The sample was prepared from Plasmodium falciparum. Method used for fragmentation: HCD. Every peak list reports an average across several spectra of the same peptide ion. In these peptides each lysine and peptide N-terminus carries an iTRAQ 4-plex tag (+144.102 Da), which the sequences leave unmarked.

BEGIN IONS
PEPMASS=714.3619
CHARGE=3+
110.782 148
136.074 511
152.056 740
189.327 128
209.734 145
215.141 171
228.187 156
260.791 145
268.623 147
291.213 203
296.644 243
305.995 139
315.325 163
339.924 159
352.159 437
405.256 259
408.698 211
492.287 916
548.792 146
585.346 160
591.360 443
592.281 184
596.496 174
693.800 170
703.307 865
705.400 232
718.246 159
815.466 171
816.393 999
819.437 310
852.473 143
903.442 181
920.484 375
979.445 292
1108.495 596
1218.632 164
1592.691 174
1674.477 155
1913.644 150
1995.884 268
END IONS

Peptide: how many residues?
A total of 16 residues.

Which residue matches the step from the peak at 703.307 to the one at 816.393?
They sit 113.086 apart, and that matches leucine or isoleucine (L/I) (residue mass 113.084).

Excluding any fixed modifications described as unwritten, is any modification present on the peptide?
No, there is none to report.

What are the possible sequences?
DSNNQLYELTNNVSNK
Confidence in the match: 99%
Runners-up: none in contention

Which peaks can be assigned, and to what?
816.393: b6
492.287: y3
703.307: b5
1108.495: b8
136.074: imm. Y
591.360: y4
920.484: y7
819.437: y6
979.445: b7
405.256: y2
705.400: y5
291.213: y1
215.141: int. LT